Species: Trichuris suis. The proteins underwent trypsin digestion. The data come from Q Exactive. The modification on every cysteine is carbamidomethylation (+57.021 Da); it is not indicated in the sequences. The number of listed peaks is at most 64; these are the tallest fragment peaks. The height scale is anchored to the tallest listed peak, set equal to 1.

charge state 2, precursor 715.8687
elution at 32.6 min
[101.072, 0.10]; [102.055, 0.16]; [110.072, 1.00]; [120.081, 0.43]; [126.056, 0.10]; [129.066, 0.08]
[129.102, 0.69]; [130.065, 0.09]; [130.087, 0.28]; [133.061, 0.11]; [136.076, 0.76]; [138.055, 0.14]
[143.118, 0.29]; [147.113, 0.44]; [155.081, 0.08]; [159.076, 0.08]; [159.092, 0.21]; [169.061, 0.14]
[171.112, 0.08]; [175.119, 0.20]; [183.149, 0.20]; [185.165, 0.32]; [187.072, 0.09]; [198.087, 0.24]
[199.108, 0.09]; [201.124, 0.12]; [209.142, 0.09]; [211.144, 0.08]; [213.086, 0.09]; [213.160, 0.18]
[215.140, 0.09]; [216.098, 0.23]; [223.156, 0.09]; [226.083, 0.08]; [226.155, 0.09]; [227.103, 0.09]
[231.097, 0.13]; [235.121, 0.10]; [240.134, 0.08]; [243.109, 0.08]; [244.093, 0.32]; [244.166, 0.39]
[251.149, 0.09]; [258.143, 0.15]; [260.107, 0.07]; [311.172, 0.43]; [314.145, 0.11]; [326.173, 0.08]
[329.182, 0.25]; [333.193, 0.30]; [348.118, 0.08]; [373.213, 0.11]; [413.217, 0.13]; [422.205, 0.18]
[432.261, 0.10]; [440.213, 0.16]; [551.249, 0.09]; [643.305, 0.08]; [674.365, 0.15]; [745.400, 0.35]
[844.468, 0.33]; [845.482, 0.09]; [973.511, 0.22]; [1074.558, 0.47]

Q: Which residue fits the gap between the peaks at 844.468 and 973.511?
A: The gap is 129.043, which matches glutamate (E), residue mass 129.043.

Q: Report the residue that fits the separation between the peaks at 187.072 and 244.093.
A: Gap of 57.021 observed, consistent with residue mass 57.021 for glycine (G).

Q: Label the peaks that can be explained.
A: 147.113 y1, 333.193 y2, 432.261 y3, 674.365 y5, 745.400 y6, 844.468 y7, 973.511 y8, 1074.558 y9, 187.072 b2, 244.093 b3, 129.102 y1-H2O, 130.087 y1-NH3, 169.061 b2-H2O, 226.083 b3-H2O, 440.213 b5-H2O, 102.055 a1, 159.076 a2, 216.098 a3, 314.145 int. ANQ, 329.182 int. GGIT, 413.217 int. VANQ, 101.072 immonium Q, 159.092 immonium W

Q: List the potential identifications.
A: EGGITEVANQVWK (confidence 0.99)

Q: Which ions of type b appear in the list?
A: b2 and b3.

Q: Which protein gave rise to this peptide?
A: SXP/RAL-2 family protein Ani s 5-like cation-binding domain-containing protein (M513_01742, A0A085MJ35), residues 106 to 118.